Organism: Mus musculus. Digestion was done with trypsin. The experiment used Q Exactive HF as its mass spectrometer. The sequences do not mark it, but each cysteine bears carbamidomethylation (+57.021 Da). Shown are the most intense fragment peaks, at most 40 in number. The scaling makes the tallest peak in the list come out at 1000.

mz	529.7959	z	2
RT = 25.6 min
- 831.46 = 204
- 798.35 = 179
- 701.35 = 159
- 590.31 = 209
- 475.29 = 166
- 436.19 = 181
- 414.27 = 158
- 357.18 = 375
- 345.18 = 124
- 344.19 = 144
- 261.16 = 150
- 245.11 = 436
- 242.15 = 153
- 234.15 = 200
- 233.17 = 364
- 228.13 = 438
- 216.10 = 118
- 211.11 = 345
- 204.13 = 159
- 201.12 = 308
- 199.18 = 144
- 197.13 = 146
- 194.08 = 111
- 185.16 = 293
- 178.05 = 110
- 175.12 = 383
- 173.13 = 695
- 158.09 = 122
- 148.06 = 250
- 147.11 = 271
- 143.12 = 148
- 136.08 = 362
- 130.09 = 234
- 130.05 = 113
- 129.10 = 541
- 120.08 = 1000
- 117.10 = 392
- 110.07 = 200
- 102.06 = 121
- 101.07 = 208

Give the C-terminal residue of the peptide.
Lysine, i.e. K.

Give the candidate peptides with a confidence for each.
VQLQDLQSK - 99%

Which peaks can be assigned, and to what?
101.07 Q immonium, 129.10 y1-H2O, 130.09 y1-NH3, 147.11 y1, 211.11 b2-NH3, 228.13 b2, 234.15 y2, 344.19 y3-H2O, 345.18 y3-NH3, 357.18 int(LQD), 475.29 y4, 590.31 y5, 701.35 y6-NH3, 831.46 y7

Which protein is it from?
Myosin-11 (Myh11, O08638), residues 1259 to 1267.

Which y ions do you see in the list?
y1, y2, y4, y5 and y7.